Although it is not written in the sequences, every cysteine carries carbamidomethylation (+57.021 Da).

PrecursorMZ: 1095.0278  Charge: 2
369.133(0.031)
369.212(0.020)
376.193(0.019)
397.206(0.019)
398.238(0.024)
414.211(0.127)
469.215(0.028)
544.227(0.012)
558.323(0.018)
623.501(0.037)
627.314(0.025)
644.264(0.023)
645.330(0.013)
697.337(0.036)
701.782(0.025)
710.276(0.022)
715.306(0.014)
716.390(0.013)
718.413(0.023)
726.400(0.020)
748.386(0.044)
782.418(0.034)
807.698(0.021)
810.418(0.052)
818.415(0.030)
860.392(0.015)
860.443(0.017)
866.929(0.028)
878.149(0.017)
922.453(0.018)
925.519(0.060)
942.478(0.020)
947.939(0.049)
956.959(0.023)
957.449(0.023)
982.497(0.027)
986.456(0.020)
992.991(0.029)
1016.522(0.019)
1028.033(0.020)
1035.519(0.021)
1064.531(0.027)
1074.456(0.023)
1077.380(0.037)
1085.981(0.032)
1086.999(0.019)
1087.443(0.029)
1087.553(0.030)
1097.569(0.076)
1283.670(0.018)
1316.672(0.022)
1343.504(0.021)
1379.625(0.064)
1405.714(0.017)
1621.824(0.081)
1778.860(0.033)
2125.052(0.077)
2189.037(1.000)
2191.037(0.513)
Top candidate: YLHPEGLPSDYTM[Oxidation]SFLFR (prob. 60%) or something else (prob. 40%)
Neutral mass: 2188.041 Da
Labelled peaks: b3 = 414.211, b6 = 697.337, a7 = 782.418, b7 = 810.418, y16-H2O^2 = 947.939, y16^2 = 956.959, y8-CH4SO = 1016.522, y11 = 1379.625, prec = 2189.037

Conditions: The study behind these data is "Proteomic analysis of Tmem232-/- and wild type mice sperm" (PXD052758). Taxon: Mus musculus. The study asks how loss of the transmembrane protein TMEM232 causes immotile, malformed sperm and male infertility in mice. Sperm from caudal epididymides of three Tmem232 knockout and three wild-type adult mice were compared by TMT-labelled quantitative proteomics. Sample conditions: material: sperm from caudal epididymis; time: 8 weeks old; multiplexed genotypes: Tmem232 knockout and wild type. Protein digestion was performed with trypsin. The peptides were measured on timsTOF Pro. These are deconvoluted peaks, so an ion of higher charge, the precursor included, can appear at its 1+ m/z.